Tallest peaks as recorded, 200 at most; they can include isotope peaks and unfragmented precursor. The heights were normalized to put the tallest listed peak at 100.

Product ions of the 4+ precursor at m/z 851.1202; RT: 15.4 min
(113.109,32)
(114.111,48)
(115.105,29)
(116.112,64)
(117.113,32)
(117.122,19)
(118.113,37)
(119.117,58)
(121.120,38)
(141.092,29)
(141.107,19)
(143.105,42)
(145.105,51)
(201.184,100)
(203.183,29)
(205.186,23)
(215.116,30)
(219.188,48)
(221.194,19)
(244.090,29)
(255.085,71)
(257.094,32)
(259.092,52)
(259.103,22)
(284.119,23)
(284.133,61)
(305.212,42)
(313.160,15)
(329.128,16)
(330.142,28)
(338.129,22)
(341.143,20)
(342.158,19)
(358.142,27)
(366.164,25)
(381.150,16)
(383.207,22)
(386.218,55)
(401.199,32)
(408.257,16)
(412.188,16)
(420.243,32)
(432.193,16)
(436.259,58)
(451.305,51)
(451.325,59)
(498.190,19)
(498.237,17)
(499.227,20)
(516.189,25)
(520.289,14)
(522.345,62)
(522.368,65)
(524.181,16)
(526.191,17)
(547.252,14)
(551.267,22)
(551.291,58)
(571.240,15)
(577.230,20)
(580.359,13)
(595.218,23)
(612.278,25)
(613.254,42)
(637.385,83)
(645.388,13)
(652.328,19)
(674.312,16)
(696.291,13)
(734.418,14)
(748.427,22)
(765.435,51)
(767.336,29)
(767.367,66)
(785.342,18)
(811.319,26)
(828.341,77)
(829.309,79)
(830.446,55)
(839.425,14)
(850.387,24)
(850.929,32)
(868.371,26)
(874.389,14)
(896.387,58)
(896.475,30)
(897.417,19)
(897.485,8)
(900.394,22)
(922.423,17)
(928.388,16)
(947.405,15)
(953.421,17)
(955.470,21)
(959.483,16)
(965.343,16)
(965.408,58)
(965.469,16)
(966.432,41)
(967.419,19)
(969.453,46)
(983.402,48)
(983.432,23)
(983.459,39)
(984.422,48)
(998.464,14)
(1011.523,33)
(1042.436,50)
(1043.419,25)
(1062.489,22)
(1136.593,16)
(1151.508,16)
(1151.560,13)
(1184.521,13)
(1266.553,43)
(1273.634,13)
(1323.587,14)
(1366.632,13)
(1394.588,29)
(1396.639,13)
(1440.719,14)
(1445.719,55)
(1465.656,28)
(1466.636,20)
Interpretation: (itraq8)-MDTDESPADGAAPPTSNDTDVNMQDAK(itraq8), probability 99%
Modified residues: an iTRAQ 8-plex tag on the N-terminus and an iTRAQ 8-plex tag on K27
Precursor mass error: -28.8 ppm
Bonds covered: 17 of 26
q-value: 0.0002
Precursor neutral mass: 3400.452 Da
Order taken from the database: P7-A8, P13-N17, D18-N22
Peak labels:
mz,ion
113.11,tag reporter
114.11,tag reporter
115.11,tag reporter
116.11,tag reporter
117.11,tag reporter
117.12,tag reporter
118.11,tag reporter
119.12,tag reporter
121.12,tag reporter
244.09,internal ADG
305.21,tag ion
341.14,internal PADG
408.26,a1
412.19,internal PADGA
436.26,b1
451.33,y1
522.35,y2
551.29,b2
637.39,y3
652.33,b3
748.43,y4-17
765.44,y4
767.37,b4
896.39,b5
896.48,y5
897.49,y5+i
965.41,b6-18
983.43,b6
1062.49,b7-18
1151.51,b8
1266.55,b9
1323.59,b10
1366.63,y24-18^2
1394.59,b11
1440.72,y10
1465.66,b12
1466.64,b12+i

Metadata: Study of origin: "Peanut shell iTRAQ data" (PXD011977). The sample is from Arachis hypogaea. Recorded for this sample: run type: fraction series; material: shell; extract: high-pH reversed-phase peptide fraction; itraq channels: mixed treatment conditions. Protease: trypsin. The measurements were made on TripleTOF 5600.